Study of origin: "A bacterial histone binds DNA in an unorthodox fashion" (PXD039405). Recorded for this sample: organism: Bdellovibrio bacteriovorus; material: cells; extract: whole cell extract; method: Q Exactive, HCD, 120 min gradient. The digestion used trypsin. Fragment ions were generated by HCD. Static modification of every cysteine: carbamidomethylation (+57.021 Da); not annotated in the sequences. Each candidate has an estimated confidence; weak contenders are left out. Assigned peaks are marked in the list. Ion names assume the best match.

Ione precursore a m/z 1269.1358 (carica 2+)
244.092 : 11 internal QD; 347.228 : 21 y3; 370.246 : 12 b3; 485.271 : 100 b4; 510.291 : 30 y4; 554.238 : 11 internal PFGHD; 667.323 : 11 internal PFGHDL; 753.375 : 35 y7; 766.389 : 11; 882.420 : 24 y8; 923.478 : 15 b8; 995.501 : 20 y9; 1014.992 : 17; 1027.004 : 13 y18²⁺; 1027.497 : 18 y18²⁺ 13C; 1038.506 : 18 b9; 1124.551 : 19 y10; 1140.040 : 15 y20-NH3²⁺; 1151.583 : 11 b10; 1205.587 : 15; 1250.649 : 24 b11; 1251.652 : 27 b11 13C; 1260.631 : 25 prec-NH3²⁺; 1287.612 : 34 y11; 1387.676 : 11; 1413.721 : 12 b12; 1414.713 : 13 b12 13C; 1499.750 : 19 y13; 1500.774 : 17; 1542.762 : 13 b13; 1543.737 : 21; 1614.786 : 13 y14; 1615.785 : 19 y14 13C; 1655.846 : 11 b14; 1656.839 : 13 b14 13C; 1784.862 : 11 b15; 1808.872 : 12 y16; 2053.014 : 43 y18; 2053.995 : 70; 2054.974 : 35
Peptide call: KLQDPFGHDLVYELEGGEYSLK - near certain, 99%
Modifications: none; Error: +3.3 ppm; Share of listed intensity explained: 77%; Bonds covered: 13 of 21; Organism: Bdellovibrio bacteriovorus; Residues the ladder does not order: K1-Q3, P5-F6, G7-H8, G16-E18, S20-K22